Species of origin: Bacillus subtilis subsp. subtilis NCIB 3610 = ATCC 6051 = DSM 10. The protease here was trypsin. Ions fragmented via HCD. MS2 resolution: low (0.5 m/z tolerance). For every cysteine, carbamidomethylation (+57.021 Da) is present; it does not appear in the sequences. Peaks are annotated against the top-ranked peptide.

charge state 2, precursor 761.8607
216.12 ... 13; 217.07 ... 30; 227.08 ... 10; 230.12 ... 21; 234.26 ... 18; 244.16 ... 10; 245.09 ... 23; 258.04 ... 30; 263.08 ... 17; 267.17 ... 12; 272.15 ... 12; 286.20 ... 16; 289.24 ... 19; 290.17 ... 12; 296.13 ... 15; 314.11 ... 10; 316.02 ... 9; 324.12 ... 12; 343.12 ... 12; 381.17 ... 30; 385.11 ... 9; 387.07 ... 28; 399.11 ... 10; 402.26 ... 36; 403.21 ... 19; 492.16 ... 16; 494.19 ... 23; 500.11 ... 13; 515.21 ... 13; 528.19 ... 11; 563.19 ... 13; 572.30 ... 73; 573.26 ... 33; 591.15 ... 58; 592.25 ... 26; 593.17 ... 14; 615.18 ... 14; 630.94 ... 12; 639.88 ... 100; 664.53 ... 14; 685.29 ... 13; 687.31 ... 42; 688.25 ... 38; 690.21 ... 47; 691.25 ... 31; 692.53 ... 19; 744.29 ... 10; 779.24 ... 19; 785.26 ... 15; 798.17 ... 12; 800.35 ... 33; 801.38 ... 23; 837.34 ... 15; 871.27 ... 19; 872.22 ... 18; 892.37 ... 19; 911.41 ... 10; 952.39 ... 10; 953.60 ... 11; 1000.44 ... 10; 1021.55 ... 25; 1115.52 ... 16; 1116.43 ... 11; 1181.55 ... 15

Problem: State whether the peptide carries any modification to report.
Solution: No, nothing to report.

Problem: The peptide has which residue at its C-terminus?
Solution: Lysine (K)

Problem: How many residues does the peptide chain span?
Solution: 13 residues.

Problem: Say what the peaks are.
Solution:
234.26	y(2)+ +SK
381.17	y(3)+ +F
494.19	y(4)+ +I
892.37	y(8)+
1021.55	y(9)+ +E
1181.55	y(10)+ +C
591.15	y(10)++
639.88	y(11)++ +P
245.09	b(2)+ +DE
744.29	b(6)+
216.12	y(2)-H2O+
227.08	b(2)-H2O+
324.12	b(3)-H2O+
217.07	a(2)+
314.11	a(3)+

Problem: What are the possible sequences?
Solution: DEPCEIDAVIFSK
How sure: 99%

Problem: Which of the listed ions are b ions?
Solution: b2 and b6.

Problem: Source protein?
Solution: ATP phosphoribosyltransferase regulatory subunit (hisZ, O34459), residues 325 to 337.

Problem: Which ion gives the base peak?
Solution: The peak at m/z 639.88 is y(11)++: the last 11 residues (PCEIDAVIFSK), charge 2+.

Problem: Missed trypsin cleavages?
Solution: No, none.